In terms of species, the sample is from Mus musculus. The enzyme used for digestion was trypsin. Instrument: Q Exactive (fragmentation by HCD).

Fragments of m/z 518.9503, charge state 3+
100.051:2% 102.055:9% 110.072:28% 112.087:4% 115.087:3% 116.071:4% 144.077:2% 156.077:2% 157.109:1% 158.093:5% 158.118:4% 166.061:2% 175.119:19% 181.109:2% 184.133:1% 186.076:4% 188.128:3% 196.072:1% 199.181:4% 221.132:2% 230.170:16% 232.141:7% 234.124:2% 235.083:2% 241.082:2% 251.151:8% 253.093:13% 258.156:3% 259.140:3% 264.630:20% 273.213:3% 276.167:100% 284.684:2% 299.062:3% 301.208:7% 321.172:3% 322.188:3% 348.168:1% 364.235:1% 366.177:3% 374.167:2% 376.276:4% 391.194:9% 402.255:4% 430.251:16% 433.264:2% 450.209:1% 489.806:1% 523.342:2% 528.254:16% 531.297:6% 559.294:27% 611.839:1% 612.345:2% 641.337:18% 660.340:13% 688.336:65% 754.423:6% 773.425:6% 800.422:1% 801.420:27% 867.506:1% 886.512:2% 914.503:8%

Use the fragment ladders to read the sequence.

At charge 3+, a precursor m/z of 518.9503 gives a neutral mass of 1553.829 Da.

y series | from C-terminus | start H2O + H+ (19.018):
y1 175.119: +156.101 = R
y2 276.167: +101.048 = T
y3 391.194: +115.027 = D
y4 528.254: +137.060 = H
y5 641.337: +113.083 = L/I
y6 754.423: +113.086 = L/I
y7 867.506: +113.083 = L/I
From the final y ion to the full peptide (MH+): 687.33 = a gap that this step does not resolve

The b-ion series, read from the N-terminus, with a start of 1.007 (one proton):
b1 301.208: +300.201 = A with the terminal +229.16
b2 430.251: +129.043 = E
b3 559.294: +129.043 = E
b4 688.336: +129.042 = E
b5 801.420: +113.084 = L/I
b6 914.503: +113.083 = L/I

Record: peptide (+229.16)-AEEELLLHDTR, matched; mass 1553.825 Da, calculated. The mass differences alone cannot distinguish L from I.

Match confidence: 99%
What each peak is: 102.055 is imm E | 110.072 is imm H | 112.087 is imm R-NH3 | 157.109 is y(1)-H2O | 158.093 is y(1)-NH3 | 175.119 is y(1) | 230.170 is whole tag | 251.151 is int LH | 253.093 is int HD | 258.156 is y(2)-H2O | 259.140 is y(2)-NH3 | 264.630 is y(4)^2+ | 273.213 is a(1) | 276.167 is y(2) | 301.208 is b(1) | 321.172 is y(5)^2+ | 364.235 is int LLH | 366.177 is int LHD | 374.167 is y(3)-NH3 | 391.194 is y(3) | 402.255 is a(2) | 430.251 is b(2) | 528.254 is y(4) | 531.297 is a(3) | 559.294 is b(3) | 641.337 is y(5) | 660.340 is a(4) | 688.336 is b(4) | 754.423 is y(6) | 773.425 is a(5) | 801.420 is b(5) | 867.506 is y(7) | 886.512 is a(6) | 914.503 is b(6)